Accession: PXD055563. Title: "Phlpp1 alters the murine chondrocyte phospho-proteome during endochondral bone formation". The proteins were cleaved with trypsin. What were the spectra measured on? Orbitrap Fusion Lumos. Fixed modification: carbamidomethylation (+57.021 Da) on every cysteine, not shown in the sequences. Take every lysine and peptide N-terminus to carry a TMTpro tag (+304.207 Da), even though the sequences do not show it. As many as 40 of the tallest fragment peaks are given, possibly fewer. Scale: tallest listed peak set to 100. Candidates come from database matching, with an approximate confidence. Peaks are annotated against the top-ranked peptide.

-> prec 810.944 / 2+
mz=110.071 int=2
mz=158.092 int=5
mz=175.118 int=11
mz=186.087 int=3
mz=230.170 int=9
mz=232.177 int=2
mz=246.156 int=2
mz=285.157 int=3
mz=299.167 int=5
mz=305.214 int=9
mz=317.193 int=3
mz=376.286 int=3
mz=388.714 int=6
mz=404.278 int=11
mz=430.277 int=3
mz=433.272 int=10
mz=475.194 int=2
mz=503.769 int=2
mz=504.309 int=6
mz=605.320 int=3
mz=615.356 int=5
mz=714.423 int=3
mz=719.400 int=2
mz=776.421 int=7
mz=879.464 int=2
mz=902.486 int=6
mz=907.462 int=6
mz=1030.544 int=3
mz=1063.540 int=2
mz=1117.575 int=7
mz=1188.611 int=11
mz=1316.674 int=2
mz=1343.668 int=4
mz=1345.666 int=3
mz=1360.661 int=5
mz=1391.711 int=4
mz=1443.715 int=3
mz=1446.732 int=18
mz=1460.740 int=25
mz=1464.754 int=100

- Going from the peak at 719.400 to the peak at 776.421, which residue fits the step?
  Peak-to-peak difference 57.021; matches glycine (G), residue mass 57.021.

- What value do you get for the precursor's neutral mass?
  1619.873 Da, from (m/z − 1.00728) × 2.

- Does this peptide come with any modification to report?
  No modifications to list.

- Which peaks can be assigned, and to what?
  y1 +R (175.118), y2 +A (246.156), y3 +A (317.193), y4 +L (430.277), y6 +GQ (615.356), y7 +V (714.423), y9 +GM (902.486), y10 +Q (1030.544), y11 +S (1117.575), y12 +A (1188.611), b1 +Q (433.272), b2 +A (504.309), b4 +SQ (719.400), b5 +G (776.421), b6 +M (907.462), y1-NH3 (158.092), a6 (879.464), int VGQ (285.157), tag ion (305.214)

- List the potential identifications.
  QASQGMVGQLAAR
Match confidence: secure

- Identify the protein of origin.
  RuvB-like 2 (Ruvbl2, Q9WTM5), residues 41 to 53.

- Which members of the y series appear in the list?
  y1, y2, y3, y4, y6, y7, y9, y10, y11 and y12.

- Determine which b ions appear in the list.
  b1, b2, b4, b5 and b6.

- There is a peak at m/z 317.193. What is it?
  What appears at m/z 317.193 is y3, namely the last 3 residues (AAR), charge 1+.